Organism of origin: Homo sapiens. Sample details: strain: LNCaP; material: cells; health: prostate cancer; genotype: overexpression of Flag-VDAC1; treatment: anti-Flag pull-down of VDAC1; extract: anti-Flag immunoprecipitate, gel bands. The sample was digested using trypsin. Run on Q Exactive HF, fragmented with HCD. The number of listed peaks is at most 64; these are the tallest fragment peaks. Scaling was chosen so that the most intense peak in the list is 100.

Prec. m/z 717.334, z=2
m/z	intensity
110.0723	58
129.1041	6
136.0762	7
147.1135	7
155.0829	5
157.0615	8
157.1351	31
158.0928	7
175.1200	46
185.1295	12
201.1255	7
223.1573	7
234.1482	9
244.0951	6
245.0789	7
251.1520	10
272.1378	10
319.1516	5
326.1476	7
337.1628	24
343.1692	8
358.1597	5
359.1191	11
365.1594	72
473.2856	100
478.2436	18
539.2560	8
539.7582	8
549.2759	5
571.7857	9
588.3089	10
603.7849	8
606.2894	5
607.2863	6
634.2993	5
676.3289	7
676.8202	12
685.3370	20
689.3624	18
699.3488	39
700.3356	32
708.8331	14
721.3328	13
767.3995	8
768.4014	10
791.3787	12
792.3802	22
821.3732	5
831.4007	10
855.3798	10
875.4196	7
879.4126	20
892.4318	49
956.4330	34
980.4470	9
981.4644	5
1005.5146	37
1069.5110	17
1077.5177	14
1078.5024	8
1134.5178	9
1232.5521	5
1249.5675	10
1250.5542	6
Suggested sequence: (fo)-QAHLTNQYM(ox)QR
Confidence: 90%
Modified residues: formylation on the N-terminus and oxidation on M9 | Theoretical neutral mass: 1432.6517 Da | Explained intensity: 43% | Bonds covered: 6 of 10 | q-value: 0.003 | From protein: Polyadenylate-binding protein 1 (PABPC1, P11940) | Protein positions: 375-385 | Observed mass: 1432.653 Da | Stretches of unproven order: N6-Q10
Labelled peaks: 110.0723 is imm. H | 136.0762 is imm. Y | 157.0615 is b1 | 158.0928 is y1-17 | 175.1200 is y1 | 337.1628 is a3 | 365.1594 is b3 | 478.2436 is b4 | 603.7849 is y9^2 | 685.3370 is precursor-64^2 | 708.8331 is precursor-17^2 | 791.3787 is y6-64 | 855.3798 is y6 | 892.4318 is y7-64 | 956.4330 is y7 | 1005.5146 is y8-64 | 1069.5110 is y8